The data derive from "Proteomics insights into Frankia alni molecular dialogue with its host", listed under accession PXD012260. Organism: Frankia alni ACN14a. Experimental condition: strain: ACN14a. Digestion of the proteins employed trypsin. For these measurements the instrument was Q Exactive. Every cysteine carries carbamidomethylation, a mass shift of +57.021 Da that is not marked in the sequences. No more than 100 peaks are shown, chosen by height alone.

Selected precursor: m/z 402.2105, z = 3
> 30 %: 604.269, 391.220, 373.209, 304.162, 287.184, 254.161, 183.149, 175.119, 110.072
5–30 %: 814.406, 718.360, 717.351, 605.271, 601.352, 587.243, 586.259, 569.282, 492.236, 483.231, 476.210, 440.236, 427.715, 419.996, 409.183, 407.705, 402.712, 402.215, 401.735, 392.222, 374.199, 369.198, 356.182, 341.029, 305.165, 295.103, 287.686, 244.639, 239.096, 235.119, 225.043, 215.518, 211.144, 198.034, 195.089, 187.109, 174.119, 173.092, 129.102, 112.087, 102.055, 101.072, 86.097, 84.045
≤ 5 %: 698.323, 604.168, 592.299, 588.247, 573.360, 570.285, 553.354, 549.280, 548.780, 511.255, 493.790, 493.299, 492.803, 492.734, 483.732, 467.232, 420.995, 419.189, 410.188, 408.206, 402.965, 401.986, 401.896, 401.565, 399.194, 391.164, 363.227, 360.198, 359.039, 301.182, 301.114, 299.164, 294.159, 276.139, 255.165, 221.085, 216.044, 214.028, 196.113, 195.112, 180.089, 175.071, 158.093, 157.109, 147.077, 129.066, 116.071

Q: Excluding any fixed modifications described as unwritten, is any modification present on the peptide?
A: No, none.

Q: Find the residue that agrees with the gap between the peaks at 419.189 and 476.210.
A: Subtraction gives 57.021, which matches the residue mass of glycine (G) (57.021).

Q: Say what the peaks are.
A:
  175.12 y1+ +R
  304.16 y2+ +E
  419.19 y3+ +D
  476.21 y4+ +G
  604.27 y5+ +Q
  717.35 y6+ +L
  814.41 y7+ +P
  407.71 y7++
  254.16 b2+ +RP
  391.22 b3+ +H
  196.11 b3++
  244.64 b4++ +P
  601.35 b5+ +L
  301.18 b5++
  157.11 y1-H2O+
  158.09 y1-NH3+
  586.26 y5-H2O+
  587.24 y5-NH3+
  399.19 y7-NH3++
  467.23 y8-H2O++
  373.21 b3-H2O+
  187.11 b3-H2O++
  363.23 a3+
  573.36 a5+
  183.15 internal PL-CO
  211.14 internal PL
  235.12 internal PH
  301.11 internal QGD
  84.05 imm. E-H2O
  86.10 imm. L/I
  101.07 imm. Q
  102.06 imm. E
  110.07 imm. H
  112.09 imm. R-NH3
  255.17 b2+ iso1
  305.17 y2+ iso1
  392.22 b3+ iso1
  408.21 y7++ iso1
  588.25 y5-NH3+ iso1
  605.27 y5+ iso1
  718.36 y6+ iso1

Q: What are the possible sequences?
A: RPHPLQGDER
Match confidence: secure, 99%
Probable co-eluting peptide: HGVDPEEAGHR [z=3] - b2+ 195.09, b3+ 294.16, y3+ 369.20, b4+ 409.18, y4+ 440.24, y5+ 569.28, y6+ 698.32